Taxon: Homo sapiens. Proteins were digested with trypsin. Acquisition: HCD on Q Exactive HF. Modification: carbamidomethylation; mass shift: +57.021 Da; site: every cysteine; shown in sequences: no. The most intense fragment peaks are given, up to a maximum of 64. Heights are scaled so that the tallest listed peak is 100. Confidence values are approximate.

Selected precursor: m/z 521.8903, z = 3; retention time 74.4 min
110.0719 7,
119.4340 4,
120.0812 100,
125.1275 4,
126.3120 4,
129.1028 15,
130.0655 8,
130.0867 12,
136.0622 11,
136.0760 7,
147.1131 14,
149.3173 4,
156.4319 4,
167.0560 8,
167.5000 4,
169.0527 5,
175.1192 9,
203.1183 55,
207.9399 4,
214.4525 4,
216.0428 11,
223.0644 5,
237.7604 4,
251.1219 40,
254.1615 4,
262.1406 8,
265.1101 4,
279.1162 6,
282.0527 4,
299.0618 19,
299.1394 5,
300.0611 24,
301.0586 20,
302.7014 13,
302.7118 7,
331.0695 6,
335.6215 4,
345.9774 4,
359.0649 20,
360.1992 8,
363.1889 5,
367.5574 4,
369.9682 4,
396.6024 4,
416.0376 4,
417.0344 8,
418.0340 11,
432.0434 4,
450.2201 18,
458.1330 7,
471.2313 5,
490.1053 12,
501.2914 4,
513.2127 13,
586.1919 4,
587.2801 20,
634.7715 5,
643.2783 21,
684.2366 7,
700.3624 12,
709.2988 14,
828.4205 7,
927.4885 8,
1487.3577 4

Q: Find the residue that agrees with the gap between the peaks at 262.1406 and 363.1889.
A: The match is threonine (T): gap 101.0483, residue mass 101.0477.

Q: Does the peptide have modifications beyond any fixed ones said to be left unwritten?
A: Yes, specifically phosphorylation on Y4.

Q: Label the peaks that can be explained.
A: y1+ +K at 147.1131 | y2+ +D at 262.1406 | y3+ +T at 363.1889 | y4+ +S at 450.2201 | y5+ +H at 587.2801 | y6+ +L at 700.3624 | y7+ +Q at 828.4205 | y8+ +V at 927.4885 | y10++ +DY(+79.97) at 643.2783 | b2+ +FM at 279.1162 | y1-H2O+ at 129.1028 | y1-NH3+ at 130.0867 | y10-NH3++ at 634.7715 | a2+ at 251.1219 | int. DY(+79.97)-CO at 331.0695 | int. DY(+79.97) at 359.0649 | int. DY(+79.97)V at 458.1330 | int. MDY(+79.97) at 490.1053 | int. DY(+79.97)VQ at 586.1919 | imm. H at 110.0719 | imm. F at 120.0812 | imm. Y at 136.0760 | imm. Y(ph) at 216.0428

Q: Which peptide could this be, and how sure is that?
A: FMDY(+79.97)VQLHSTDK
How sure: firm
Could also be: none in contention